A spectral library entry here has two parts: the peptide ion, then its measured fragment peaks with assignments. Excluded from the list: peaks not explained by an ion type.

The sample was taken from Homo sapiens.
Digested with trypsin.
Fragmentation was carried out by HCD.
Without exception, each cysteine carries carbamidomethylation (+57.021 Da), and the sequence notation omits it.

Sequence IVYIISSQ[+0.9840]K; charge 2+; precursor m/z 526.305
129.102 4 y(1)-H2O
130.086 2 y(1)-NH3
136.076 16 Y immonium
147.113 4 y(1)
185.165 68 a(2)
201.123 2 internal-IS
213.160 26 b(2)
227.175 2 internal-II
235.144 2 internal-VY-CO
249.160 18 internal-YI-CO
258.145 4 y(2)-H2O
263.139 3 internal-VY
276.156 3 y(2)
277.155 11 internal-YI
363.187 12 y(3)
376.223 8 b(3)
390.238 4 internal-YII
417.197 2 internal-ISSQ[+0.9840]
432.205 3 y(4)-H2O
450.219 30 y(4)
489.306 2 b(4)
545.293 3 y(5)-H2O
563.303 38 y(5)
676.388 23 y(6)
821.442 4 y(7)-H2O
839.450 100 y(7)
938.520 14 y(8)
Reliability: 99%